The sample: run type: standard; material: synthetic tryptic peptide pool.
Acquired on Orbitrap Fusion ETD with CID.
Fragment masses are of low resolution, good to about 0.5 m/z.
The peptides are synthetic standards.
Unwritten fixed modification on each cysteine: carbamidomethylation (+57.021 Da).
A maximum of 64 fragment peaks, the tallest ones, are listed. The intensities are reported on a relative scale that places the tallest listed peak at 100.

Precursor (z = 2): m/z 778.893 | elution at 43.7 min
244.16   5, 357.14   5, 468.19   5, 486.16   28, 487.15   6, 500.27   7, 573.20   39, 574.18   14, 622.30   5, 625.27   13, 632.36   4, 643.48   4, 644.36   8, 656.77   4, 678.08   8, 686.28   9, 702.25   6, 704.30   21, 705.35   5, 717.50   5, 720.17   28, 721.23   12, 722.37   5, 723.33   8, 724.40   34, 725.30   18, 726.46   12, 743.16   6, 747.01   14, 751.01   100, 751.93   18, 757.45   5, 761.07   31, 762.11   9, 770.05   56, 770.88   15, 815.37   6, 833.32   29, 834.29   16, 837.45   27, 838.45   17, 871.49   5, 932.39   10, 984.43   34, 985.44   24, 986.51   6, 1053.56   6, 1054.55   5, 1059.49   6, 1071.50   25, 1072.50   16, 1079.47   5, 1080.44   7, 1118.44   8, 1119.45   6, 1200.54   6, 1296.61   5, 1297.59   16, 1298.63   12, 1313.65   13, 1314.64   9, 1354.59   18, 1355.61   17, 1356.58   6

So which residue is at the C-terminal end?
The residue is serine (S).

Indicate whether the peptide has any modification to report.
Yes. What should be reported: oxidation on M8.

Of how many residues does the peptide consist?
Its length is 14 residues.

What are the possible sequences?
NLHIFVIM[Oxidation]SPEGPS, 99%

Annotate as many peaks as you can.
468.19 y5-H2O; 486.16 y5; 487.15 y5 13C; 573.20 y6; 574.18 y6 13C; 625.27 b5; 702.25 y7-H2O; 720.17 y7; 721.23 y7 13C; 724.40 b6; 725.30 b6 13C; 770.05 parent-H2O 2+; 815.37 y8-H2O; 833.32 y8; 834.29 y8 13C; 837.45 b7; 838.45 b7 13C; 932.39 y9; 984.43 b8; 985.44 b8 13C; 1053.56 b9-H2O; 1071.50 b9; 1072.50 b9 13C; 1079.47 y10; 1297.59 b11; 1298.63 b11 13C; 1354.59 b12; 1355.61 b12 13C

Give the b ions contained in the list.
b5, b6, b7, b8, b9, b11 and b12.

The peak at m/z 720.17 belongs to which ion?
Peak m/z 720.17 -> y7: the last 7 residues (MSPEGPS), charge 1+.

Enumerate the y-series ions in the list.
y5, y6, y7, y8, y9 and y10.